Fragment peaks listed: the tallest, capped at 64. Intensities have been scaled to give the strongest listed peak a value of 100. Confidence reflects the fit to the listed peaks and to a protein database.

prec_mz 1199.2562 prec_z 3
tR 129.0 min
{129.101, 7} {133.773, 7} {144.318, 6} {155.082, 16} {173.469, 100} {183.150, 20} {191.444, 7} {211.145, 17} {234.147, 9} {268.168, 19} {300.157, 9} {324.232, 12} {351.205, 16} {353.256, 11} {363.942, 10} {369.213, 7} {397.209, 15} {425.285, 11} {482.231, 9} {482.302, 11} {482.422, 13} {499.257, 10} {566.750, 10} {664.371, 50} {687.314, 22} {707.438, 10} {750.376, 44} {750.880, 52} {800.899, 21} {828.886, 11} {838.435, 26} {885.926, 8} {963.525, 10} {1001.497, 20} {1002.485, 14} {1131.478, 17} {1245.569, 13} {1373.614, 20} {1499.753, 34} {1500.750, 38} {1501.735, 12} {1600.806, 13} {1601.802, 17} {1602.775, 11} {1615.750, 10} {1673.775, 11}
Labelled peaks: 129.10 (y1-H2O) | 234.15 (y2) | 268.17 (internal-GPL) | 300.16 (internal-LEG) | 324.23 (internal-PLI) | 369.21 (internal-ITPG) | 397.21 (y3) | 499.26 (internal-PGSGSI) | 664.37 (y6) | 687.31 (b12++) | 750.38 (y15++) | 750.88 (y15++ M+1) | 800.90 (y16++) | 838.44 (y8) | 1001.50 (y9) | 1131.48 (b10) | 1373.61 (b12) | 1499.75 (y15) | 1500.75 (y15 M+1) | 1600.81 (y16) | 1601.80 (y16 M+1) | 1615.75 (b14)
Proposed peptide: KLDDQSEDEALELEGPLITPGSGSIYSSPGLYSK (confidence 0.90)
Mods: none
Formula: C157H247N37O59
Theoretical neutral mass: 3594.7465 Da
Matched intensity: 57%
Cleavages seen: 10 of 33
Observed mass: 3594.747 Da

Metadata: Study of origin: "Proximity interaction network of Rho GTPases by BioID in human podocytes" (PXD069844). Species of origin: Homo sapiens. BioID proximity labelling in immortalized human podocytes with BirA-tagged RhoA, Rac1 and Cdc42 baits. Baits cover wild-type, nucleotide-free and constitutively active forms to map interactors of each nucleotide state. Sample details: material: immortalized podocytes, streptavidin pulldown; treatment: BioID bait Rac1; genotype: nucleotide-free mutant. Proteins were cut into peptides with trypsin. Acquired on Orbitrap Fusion.